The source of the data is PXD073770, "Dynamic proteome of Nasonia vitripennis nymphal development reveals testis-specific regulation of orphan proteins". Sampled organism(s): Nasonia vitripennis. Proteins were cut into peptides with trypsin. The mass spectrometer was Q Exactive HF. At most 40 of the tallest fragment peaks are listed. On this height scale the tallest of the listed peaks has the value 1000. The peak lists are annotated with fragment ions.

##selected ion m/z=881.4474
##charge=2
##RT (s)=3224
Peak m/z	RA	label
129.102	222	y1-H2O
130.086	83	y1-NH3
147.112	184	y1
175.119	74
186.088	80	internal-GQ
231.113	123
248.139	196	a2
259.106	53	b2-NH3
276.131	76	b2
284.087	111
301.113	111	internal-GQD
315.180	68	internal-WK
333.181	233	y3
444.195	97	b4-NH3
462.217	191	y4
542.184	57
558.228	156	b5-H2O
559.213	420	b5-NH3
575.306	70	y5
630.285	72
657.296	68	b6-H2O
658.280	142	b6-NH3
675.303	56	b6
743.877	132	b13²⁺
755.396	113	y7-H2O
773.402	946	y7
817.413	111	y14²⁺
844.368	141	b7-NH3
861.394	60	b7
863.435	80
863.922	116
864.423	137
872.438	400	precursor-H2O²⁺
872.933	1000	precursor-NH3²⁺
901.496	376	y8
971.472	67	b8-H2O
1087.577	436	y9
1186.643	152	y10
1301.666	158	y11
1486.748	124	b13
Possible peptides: {"QFGQDVWKPTIEGEK": "firm"}
Chemical formula: C80H120N20O25
Calculated mass: 1760.8733 Da
Precursor error: +3.9 ppm
Matched intensity: 90%
Order not fixed by the main ion series: G3-Q4, P9-T10